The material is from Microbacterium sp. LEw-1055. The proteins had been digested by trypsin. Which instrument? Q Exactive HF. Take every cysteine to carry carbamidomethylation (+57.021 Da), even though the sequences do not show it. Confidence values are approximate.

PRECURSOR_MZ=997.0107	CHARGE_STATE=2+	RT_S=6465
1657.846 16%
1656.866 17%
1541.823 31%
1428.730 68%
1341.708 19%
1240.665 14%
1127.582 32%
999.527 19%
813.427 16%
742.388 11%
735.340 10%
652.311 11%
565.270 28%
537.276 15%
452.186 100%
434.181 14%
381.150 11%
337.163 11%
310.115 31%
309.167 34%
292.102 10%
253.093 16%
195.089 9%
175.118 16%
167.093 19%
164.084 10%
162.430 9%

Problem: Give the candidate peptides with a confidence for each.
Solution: AAGHDISTLQSVASFFVSR [99%]

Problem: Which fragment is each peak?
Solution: 452.186: b5; 1428.730: y13; 309.167: a4; 1127.582: y10; 310.115: int. GHD; 1541.823: y14; 565.270: b6; 1341.708: y12; 167.093: int. GH-CO; 999.527: y9; 1656.866: y15; 175.118: y1; 253.093: int. HD; 813.427: y7; 537.276: a6; 1240.665: y11; 434.181: b5-H2O; 742.388: y6; 381.150: int. AGHD; 337.163: b4; 652.311: b7; 735.340: b8-H2O; 195.089: int. GH

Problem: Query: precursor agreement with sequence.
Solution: Taking 997.0105 as the calculated m/z, the error equals +0.2 ppm.